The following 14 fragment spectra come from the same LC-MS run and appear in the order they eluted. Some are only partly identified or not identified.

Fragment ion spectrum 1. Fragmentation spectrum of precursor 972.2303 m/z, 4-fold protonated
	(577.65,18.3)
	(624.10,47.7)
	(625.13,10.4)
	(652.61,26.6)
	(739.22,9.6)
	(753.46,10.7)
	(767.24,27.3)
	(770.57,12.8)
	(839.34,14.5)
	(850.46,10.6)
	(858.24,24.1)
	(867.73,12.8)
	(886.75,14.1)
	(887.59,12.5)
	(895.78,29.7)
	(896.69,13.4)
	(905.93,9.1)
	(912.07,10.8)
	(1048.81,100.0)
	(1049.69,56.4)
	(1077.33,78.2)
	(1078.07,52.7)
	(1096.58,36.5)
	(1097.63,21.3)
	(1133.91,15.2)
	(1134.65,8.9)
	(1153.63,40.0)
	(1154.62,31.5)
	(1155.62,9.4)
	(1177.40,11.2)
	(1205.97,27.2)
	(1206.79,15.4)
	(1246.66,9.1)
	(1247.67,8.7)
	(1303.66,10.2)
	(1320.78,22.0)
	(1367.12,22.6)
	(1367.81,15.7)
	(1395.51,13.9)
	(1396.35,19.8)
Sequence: (+229.16)-GPPGSQSQQGPPQGSLGPPPQGGMQ(+0.98)GPPGPQGQQNPAR
Confidence in the match: 15%
Other contenders: (+229.16)-GPPGSQSQQ(+0.98)GPPQGSLGPPPQGGMQGPPGPQGQQNPAR (15%); (+229.16)-GPPGSQSQ(+0.98)QGPPQGSLGPPPQGGMQGPPGPQGQQNPAR (15%); (+229.16)-GPPGSQSQQGPPQ(+0.98)GSLGPPPQGGMQGPPGPQGQQNPAR (10%)
Localization is not certain.
Explained peaks, assuming the first: 624.10 is y12(2+); 652.61 is y13(2+); 753.46 is b6; 770.57 is y7; 1048.81 is y21(2+); 1077.33 is y22(2+); 1096.58 is b9; 1097.63 is b9 M+1; 1133.91 is b22(2+) or y23(2+); 1153.63 is b10; 1154.62 is b10 M+1; 1177.40 is y24(2+); 1205.97 is y25(2+); 1246.66 is y12; 1247.67 is y12 M+1; 1303.66 is y13; 1320.78 is b26(2+); 1367.12 is y28(2+); 1395.51 is y29(2+)

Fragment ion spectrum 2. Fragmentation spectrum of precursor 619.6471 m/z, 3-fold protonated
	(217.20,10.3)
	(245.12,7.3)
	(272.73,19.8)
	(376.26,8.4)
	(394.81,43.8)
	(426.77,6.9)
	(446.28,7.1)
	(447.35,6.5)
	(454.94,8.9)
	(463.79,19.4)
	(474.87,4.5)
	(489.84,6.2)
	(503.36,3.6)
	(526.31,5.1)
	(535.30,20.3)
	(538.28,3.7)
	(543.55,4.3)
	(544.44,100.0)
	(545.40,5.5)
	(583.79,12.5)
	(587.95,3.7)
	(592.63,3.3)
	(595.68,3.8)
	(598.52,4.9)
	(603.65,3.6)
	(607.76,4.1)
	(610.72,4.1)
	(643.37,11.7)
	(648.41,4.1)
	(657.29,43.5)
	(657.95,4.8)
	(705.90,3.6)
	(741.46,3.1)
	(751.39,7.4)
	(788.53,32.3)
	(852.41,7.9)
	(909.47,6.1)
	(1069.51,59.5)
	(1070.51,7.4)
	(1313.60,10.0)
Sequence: (+229.16)-EN(+0.98)GGYTGC(+57.02)PFPAK(+229.16)
Confidence in the match: 95%
Other contenders: none
Error: +0.8 ppm; Matched intensity: 76%; From protein: Helicase MOV-10 (MOV10, Q9HCE1)
Explained peaks: 272.73 is y3(2+); 376.26 is y1; 394.81 is y5(2+); 426.77 is b6(2+); 474.87 is y6(2+); 535.30 is b8(2+); 544.44 is y3; 545.40 is y3 M+1; 583.79 is b9(2+); 648.41 is b10-H2O(2+); 657.29 is b10(2+); 705.90 is b11(2+); 751.39 is b5; 788.53 is y5; 852.41 is b6; 909.47 is b7; 1069.51 is b8; 1070.51 is b8 M+1; 1313.60 is b10

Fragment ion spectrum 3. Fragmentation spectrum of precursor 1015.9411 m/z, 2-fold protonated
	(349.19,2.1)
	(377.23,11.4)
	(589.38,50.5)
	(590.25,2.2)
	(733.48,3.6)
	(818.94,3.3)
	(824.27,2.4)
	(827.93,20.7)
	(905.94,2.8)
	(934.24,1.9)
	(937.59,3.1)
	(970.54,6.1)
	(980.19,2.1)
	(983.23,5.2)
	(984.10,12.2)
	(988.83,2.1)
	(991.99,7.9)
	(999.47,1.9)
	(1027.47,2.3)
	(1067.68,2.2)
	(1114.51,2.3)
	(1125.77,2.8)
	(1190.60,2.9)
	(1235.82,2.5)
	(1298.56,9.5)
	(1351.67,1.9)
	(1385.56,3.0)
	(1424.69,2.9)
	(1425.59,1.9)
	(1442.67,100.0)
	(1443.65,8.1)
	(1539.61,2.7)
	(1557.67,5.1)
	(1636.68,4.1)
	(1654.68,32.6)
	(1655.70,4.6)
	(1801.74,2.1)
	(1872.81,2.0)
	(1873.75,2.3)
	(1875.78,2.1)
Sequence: (+229.16)-FPN(+0.98)GSPSSWC(+57.02)C(+57.02)SVC(+57.02)R
Confidence in the match: 99%
Other contenders: none
Error: +1.4 ppm; Matched intensity: 81%; From protein: Ubiquitin carboxyl-terminal hydrolase 3 (USP3, Q9Y6I4)
Explained peaks: 349.19 is a1; 377.23 is b1; 589.38 is b3; 590.25 is b3 M+1; 733.48 is b5; 818.94 is y14-H2O(2+); 824.27 is y6-NH3; 827.93 is y14(2+); 1027.47 is y7; 1114.51 is y8; 1190.60 is b9; 1298.56 is y10; 1385.56 is y11; 1424.69 is y12-H2O; 1442.67 is y12; 1443.65 is y12 M+1; 1539.61 is y13-H2O; 1557.67 is y13; 1636.68 is y14-H2O; 1654.68 is y14; 1655.70 is y14 M+1

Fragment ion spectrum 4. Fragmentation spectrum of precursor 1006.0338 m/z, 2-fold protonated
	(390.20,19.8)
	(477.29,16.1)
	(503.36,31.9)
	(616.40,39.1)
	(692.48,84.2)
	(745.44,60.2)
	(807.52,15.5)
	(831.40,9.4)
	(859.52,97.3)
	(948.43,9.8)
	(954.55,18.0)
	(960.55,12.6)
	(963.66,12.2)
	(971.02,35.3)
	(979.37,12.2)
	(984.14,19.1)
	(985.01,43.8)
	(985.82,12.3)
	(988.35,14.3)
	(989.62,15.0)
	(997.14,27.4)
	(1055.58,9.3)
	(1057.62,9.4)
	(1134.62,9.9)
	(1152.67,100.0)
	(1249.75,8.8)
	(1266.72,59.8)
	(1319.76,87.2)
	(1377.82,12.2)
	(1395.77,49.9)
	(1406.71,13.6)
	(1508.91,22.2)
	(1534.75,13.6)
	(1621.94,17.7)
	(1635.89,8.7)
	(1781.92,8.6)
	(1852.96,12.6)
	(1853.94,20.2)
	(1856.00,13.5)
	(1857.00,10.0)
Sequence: (+229.16)-C(+57.02)LIENPTFDSQTK(+229.16)
Confidence in the match: 99%
Other contenders: none
Error: +1.6 ppm; Matched intensity: 76%; From protein: DNA topoisomerase 2-beta (TOP2B, Q02880); Specificity: one end was not made by the enzyme
Explained peaks: 390.20 is b1; 477.29 is y2; 503.36 is b2; 616.40 is b3; 692.48 is y4; 745.44 is b4; 807.52 is y5; 859.52 is b5; 954.55 is y6; 997.14 is p-H2O(2+); 1055.58 is y7; 1057.62 is b7; 1134.62 is y8-H2O; 1152.67 is y8; 1249.75 is y9-NH3; 1266.72 is y9; 1319.76 is b9; 1377.82 is y10-H2O; 1395.77 is y10; 1406.71 is b10; 1508.91 is y11; 1534.75 is b11; 1621.94 is y12; 1635.89 is b12

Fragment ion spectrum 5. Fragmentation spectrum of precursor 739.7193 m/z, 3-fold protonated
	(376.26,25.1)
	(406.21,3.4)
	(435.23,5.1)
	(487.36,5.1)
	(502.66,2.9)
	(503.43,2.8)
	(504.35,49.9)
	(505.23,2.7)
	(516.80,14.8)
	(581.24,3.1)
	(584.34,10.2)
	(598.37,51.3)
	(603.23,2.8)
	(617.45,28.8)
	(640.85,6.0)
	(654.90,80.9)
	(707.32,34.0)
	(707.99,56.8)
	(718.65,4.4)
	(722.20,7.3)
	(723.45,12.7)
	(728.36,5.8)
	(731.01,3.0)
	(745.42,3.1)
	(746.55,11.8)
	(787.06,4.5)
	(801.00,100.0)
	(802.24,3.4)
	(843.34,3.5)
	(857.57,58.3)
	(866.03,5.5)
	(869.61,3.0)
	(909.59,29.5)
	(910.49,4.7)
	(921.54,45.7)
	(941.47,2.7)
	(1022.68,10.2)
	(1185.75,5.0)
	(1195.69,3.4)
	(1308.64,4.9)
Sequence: (+229.16)-N(+0.98)HVC(+57.02)QYYIYELQK(+229.16)
Confidence in the match: 85%
Other contenders: (+229.16)-NHVC(+57.02)Q(+0.98)YYIYELQK(+229.16) (5%)
Localization is not certain.
Error: +0.9 ppm; Matched intensity: 78%; From protein: Structural maintenance of chromosomes protein 4 (SMC4, Q9NTJ3)
Explained peaks, assuming the first: 376.26 is y1; 435.23 is b5(2+); 487.36 is y2-NH3; 504.35 is y2; 505.23 is y2 M+1; 516.80 is b6(2+); 581.24 is b3; 584.34 is y7-H2O(2+); 598.37 is b7(2+); 617.45 is y3; 654.90 is b8(2+); 723.45 is b4-H2O; 746.55 is y4; 801.00 is b10(2+); 857.57 is b11(2+); 909.59 is y5; 910.49 is y5 M+1; 921.54 is b12(2+); 1022.68 is y6; 1185.75 is y7; 1195.69 is b7; 1308.64 is b8

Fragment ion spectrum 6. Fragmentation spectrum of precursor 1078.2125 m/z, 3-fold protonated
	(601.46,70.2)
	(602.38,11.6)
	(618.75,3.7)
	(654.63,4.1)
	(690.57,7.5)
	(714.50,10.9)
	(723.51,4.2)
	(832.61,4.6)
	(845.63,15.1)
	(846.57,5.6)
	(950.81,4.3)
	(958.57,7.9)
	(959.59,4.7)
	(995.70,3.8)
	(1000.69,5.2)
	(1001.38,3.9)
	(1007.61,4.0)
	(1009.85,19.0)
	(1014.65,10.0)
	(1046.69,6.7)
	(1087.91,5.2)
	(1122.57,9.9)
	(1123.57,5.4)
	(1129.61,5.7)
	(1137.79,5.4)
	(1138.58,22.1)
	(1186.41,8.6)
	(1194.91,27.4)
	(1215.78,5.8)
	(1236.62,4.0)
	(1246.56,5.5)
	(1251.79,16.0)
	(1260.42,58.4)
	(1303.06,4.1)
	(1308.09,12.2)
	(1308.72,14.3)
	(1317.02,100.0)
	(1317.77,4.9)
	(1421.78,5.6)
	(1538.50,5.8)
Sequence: (+229.16)-GGPPGQFHDNANGGQN(-17.03)GTVQEIMIPAGK(+229.16)
Confidence in the match: 50%
Other contenders: (+229.16)-GGPPGQFHDNAN(-17.03)GGQNGTVQEIMIPAGK(+229.16) (15%); (+229.16)-GGPPGQFHDN(-17.03)ANGGQNGTVQEIMIPAGK(+229.16) (5%)
Localization is not certain.
Explained peaks, assuming the first: 601.46 is y4; 602.38 is y4 M+1; 654.63 is b11(2+); 714.50 is y5; 723.51 is b6; 832.61 is b15(2+); 845.63 is y6; 846.57 is y6 M+1; 958.57 is y7; 959.59 is y7 M+1; 1000.69 is b19-H2O(2+); 1007.61 is b8; 1009.85 is b19(2+); 1122.57 is b9; 1123.57 is b9 M+1; 1186.41 is b22-NH3(2+); 1194.91 is b22(2+); 1215.78 is y9; 1236.62 is b10; 1260.42 is b23(2+); 1308.09 is b24-H2O(2+) or b24-NH3(2+); 1317.02 is b24(2+); 1421.78 is b12

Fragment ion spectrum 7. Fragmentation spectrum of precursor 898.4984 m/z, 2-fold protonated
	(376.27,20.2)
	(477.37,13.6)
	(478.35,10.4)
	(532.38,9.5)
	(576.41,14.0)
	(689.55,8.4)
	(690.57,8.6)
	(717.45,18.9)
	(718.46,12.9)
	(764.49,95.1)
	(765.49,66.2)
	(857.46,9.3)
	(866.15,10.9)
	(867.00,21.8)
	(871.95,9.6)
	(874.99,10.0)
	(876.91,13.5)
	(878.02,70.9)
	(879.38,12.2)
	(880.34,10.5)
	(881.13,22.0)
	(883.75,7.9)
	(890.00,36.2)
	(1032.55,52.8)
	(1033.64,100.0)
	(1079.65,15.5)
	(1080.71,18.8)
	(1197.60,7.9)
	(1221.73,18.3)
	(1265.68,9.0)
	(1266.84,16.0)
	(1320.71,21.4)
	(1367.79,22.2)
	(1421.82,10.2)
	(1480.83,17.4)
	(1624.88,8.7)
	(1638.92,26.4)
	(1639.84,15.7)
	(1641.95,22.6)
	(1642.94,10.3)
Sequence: (+229.16)-SLTGESLN(+0.98)GMVTK(+229.16)
Confidence in the match: 98%
Other contenders: none
Error: +1.1 ppm; Matched intensity: 29%; From protein: Probable helicase with zinc finger domain (HELZ, P42694)
Explained peaks: 376.27 is y1; 477.37 is y2; 576.41 is y3; 689.55 is a5 or y4-H2O; 717.45 is b5; 764.49 is y5; 879.38 is y6; 1032.55 is b8; 1079.65 is y8; 1265.68 is y10

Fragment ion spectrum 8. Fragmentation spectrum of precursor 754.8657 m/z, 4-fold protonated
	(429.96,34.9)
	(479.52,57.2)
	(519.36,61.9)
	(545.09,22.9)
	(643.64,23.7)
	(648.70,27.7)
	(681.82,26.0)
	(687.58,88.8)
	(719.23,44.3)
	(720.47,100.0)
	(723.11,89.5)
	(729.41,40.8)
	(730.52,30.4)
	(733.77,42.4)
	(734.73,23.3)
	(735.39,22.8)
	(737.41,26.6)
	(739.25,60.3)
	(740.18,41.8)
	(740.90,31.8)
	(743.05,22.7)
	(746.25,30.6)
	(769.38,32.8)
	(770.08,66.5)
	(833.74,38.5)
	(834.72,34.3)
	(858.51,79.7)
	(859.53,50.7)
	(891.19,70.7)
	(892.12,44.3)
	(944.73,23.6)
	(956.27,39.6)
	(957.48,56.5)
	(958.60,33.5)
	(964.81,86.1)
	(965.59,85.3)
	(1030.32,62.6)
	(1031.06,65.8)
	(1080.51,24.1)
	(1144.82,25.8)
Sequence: (+229.16)-SAMPIEVMM(+15.99)NETAQQNMENHPVIR isolated at M+1
Confidence in the match: 60%
Other contenders: (+229.16)-SAMPIEVM(+15.99)MNETAQQNMENHPVIR isolated at M+1 (25%)
Localization is not certain.
From protein: Cleavage stimulation factor subunit 1 (CSTF1, Q05048)
Explained peaks, assuming the first: 519.36 is b3; 545.09 is b8(2+); 643.64 is y16(3+); 719.23 is y12(2+); 729.41 is b5; 735.39 is y6; 769.38 is y13(2+); 858.51 is b6; 859.53 is b6 M+1; 891.19 is y15(2+); 957.48 is b7; 958.60 is b7 M+1; 964.81 is y16(2+); 1030.32 is y17(2+)

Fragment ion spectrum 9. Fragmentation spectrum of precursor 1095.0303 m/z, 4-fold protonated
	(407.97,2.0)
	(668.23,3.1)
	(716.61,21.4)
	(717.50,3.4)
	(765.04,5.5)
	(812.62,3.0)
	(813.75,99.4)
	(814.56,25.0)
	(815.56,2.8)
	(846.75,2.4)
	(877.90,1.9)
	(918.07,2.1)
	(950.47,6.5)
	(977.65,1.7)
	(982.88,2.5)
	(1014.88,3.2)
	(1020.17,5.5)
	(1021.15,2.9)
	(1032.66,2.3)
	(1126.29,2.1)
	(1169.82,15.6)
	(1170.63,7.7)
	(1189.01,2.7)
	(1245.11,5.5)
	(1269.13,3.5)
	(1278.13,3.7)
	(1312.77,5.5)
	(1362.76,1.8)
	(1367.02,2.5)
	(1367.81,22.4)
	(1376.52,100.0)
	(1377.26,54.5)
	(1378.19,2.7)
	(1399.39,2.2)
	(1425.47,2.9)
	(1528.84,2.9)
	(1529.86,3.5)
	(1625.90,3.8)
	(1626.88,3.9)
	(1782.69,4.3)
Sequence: (+229.16)-AAEAAASAYYNPGNPHN(+0.98)VYM(+15.99)PTSQPPPPPYYPPEDK(+229.16)
Confidence in the match: 40%
Other contenders: (+229.16)-AAEAAASAYYNPGN(+0.98)PHNVYM(+15.99)PTSQPPPPPYYPPEDK(+229.16) (25%); (+229.16)-AAEAAASAYYN(+0.98)PGNPHNVYM(+15.99)PTSQPPPPPYYPPEDK(+229.16) (10%)
Localization is not certain.
Explained peaks, assuming the first: 407.97 is y5(2+); 716.61 is y10(2+); 765.04 is y11(2+); 813.75 is y12(2+); 814.56 is y5; 815.56 is y5 M+1; 977.65 is y6; 1020.17 is y16(2+); 1269.13 is b22(2+); 1367.81 is b24-H2O(2+); 1376.52 is b24(2+); 1399.39 is y22(2+); 1425.47 is b25(2+); 1528.84 is y11; 1625.90 is y12; 1626.88 is y12 M+1; 1782.69 is b31(2+)

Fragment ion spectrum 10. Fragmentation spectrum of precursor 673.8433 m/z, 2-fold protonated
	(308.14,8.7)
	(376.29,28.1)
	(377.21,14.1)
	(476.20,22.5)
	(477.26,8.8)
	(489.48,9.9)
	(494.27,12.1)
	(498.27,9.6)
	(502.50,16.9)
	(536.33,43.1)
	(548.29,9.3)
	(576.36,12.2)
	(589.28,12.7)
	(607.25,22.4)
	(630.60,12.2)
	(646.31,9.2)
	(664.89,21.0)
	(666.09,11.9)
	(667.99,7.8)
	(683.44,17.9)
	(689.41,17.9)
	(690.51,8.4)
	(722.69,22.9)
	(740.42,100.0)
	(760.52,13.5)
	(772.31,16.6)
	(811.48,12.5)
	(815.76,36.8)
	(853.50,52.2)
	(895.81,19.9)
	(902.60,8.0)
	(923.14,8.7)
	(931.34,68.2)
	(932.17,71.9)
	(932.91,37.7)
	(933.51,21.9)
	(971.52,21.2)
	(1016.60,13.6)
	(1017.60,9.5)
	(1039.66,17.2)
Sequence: C(+57.02)FSVLGFC(+57.02)K(+229.16)
Confidence in the match: 99%
Other contenders: none
Error: -0.4 ppm; Matched intensity: 46%; From protein: X-ray repair cross-complementing protein 5 (XRCC5, P13010)
Explained peaks: 308.14 is b2; 376.29 is y1; 476.20 is b4-H2O; 477.26 is b4-H2O M+1; 494.27 is b4; 536.33 is y2; 589.28 is b5-H2O; 607.25 is b5; 646.31 is b6-H2O; 664.89 is p-H2O(2+); 683.44 is y3; 740.42 is y4; 811.48 is b7; 853.50 is y5; 971.52 is b8; 1039.66 is y7

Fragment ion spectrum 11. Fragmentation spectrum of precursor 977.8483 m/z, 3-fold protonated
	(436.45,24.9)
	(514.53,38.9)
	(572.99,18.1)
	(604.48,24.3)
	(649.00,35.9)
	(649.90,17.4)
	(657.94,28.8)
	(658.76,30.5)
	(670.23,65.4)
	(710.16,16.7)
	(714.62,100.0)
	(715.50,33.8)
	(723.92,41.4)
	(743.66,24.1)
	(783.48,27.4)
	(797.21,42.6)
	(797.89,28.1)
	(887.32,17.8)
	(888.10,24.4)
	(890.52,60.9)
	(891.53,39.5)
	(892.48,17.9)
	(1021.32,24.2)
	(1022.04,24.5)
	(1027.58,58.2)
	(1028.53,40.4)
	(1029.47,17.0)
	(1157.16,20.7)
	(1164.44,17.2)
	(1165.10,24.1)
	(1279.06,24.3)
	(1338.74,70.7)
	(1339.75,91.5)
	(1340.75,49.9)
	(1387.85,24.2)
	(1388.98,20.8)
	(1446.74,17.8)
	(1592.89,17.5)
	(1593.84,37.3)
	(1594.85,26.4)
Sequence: (+229.16)-NLYHNLC(+57.02)TSLFPTIHGNDEVK(+229.16) isolated at M+1
Confidence in the match: 80%
Other contenders: none
Explained peaks: 436.45 is b5(2+); 514.53 is y7(2+); 572.99 is b7(2+); 604.48 is y3; 670.23 is y10(2+); 714.62 is b10-H2O(2+); 743.66 is y11(2+); 797.21 is b11(2+); 890.52 is y6; 891.53 is y6 M+1; 1021.32 is b15(2+); 1027.58 is y7; 1028.53 is y7 M+1; 1164.44 is b18(2+); 1338.74 is y10; 1592.89 is b11

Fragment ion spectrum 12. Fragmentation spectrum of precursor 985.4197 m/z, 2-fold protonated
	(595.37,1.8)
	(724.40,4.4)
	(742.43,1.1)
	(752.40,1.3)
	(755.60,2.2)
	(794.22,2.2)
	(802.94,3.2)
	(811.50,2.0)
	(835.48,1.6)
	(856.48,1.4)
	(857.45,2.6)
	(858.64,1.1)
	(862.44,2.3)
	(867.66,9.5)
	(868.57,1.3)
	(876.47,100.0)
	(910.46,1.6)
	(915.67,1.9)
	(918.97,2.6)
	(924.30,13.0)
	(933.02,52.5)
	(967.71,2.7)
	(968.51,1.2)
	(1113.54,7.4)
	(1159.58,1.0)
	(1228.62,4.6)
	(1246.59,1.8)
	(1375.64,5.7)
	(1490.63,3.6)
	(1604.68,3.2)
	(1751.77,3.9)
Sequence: (+229.16)-YSDESGNMDFDNFIS
Confidence in the match: 90%
Other contenders: none
Error: -0.1 ppm; Matched intensity: 12%; From protein: Calpain small subunit 1 (CAPNS1, P04632); Specificity: one end was not made by the enzyme
Explained peaks: 742.43 is y6; 811.50 is b5; 857.45 is y7; 858.64 is y7 M+1; 1113.54 is b8; 1159.58 is y10; 1228.62 is b9; 1246.59 is y11; 1604.68 is b12; 1751.77 is b13

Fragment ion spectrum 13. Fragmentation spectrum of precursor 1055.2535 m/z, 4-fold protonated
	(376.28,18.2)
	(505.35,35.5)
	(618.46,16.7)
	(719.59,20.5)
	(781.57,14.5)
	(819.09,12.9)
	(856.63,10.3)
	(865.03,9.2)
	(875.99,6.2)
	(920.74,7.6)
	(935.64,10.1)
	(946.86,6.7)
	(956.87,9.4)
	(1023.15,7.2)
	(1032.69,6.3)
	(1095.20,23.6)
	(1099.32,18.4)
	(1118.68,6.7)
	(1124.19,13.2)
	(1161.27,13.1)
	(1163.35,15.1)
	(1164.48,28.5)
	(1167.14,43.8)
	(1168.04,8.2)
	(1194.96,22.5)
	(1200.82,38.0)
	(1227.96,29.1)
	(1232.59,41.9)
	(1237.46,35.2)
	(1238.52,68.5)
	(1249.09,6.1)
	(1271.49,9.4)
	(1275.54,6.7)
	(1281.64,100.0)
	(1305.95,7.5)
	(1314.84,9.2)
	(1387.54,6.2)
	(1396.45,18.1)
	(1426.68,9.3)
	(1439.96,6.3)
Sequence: (+229.16)-QLHAYEVEYHVLQDELQESSYSC(+57.02)EDSETLEK(+229.16) isolated at M+1
Confidence in the match: 75%
Other contenders: (+229.16)-Q(+0.98)LHAYEVEYHVLQDELQESSYSC(+57.02)EDSETLEK(+229.16) (5%)
Deamidation and a 13C precursor both add about 1 Da.
From protein: TBC1 domain family member 4 (TBC1D4, O60343)
Explained peaks, assuming the first: 376.28 is y1; 505.35 is y2; 618.46 is y3; 719.59 is y4; 819.09 is b18(3+); 856.63 is b12(2+); 920.74 is b13(2+); 935.64 is y6; 1032.69 is y7-H2O; 1095.20 is b25(3+); 1099.32 is b16(2+); 1124.19 is b26(3+); 1163.35 is b17(2+); 1167.14 is b27(3+); 1200.82 is b28(3+); 1227.96 is b18(2+); 1238.52 is b29(3+); 1271.49 is b19(2+); 1281.64 is b30(3+); 1314.84 is b20(2+); 1396.45 is b21(2+); 1426.68 is y10; 1439.96 is b22(2+)

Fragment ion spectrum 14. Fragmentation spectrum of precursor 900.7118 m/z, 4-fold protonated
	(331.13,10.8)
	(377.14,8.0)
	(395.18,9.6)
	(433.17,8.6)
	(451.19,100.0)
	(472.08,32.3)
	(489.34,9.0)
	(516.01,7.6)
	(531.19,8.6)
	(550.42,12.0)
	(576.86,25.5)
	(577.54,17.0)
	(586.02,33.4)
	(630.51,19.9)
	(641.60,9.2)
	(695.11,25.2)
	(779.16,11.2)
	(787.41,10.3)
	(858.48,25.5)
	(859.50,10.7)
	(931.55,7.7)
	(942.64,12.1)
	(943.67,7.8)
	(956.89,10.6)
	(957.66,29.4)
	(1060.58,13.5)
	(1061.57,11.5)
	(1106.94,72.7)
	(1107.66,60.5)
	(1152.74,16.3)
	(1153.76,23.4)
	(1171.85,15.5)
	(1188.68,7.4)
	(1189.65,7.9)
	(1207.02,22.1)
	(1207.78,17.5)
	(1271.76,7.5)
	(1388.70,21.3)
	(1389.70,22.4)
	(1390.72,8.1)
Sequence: (+229.16)-EEEGLAN(+0.98)GSAAEPAMPNTYGVEPLPQEVLK(+229.16)
Confidence in the match: 80%
Other contenders: none
Explained peaks: 331.13 is a1; 472.08 is y6(2+); 489.34 is y2; 516.01 is b8(2+); 576.86 is y8(2+); 630.51 is b11(2+); 641.60 is y9(2+); 695.11 is b12(2+); 779.16 is b14(2+); 787.41 is b5; 858.48 is b6; 859.50 is b6 M+1; 942.64 is y6; 943.67 is y6 M+1; 956.89 is y15(2+); 1106.94 is y18(2+); 1152.74 is y8; 1188.68 is b10; 1207.02 is y20(2+); 1388.70 is b12; 1389.70 is b12 M+1

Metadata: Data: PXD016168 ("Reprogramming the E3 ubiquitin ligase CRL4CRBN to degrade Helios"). The sample originates from Homo sapiens. Peptides were produced with trypsin as the protease. MS instrument: Orbitrap Fusion Lumos | fragmentation: CID. Fragments were measured at unit resolution, so match them within 0.5 m/z.